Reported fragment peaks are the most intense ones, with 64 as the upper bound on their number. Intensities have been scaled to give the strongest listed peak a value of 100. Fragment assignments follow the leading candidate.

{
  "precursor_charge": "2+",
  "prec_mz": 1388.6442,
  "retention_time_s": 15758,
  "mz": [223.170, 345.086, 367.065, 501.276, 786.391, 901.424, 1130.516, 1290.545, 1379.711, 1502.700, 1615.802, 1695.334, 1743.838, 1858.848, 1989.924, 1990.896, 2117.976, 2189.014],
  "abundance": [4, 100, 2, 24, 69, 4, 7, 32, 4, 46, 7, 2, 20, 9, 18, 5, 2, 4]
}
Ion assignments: 501.276 (y4) | 786.391 (y7) | 901.424 (y8) | 1130.516 (y11) | 1290.545 (y12) | 1502.700 (y14) | 1615.802 (y15) | 1743.838 (y17) | 1858.848 (y18) | 1989.924 (y19) | 2117.976 (y20) | 2189.014 (y21) | 1990.896 (b20)
Peptide call: NMITGAAQMDGAILVC(cam)SAADGPMPQTR 90%
Theoretical neutral mass: 2775.2812 Da; Backbone bonds with an ion: 12 of 26

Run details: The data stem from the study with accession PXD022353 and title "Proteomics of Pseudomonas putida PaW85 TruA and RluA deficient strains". This one is from Pseudomonas putida KT2440. Peptides were generated by digestion with trypsin. The experiment used LTQ Orbitrap XL as its mass spectrometer.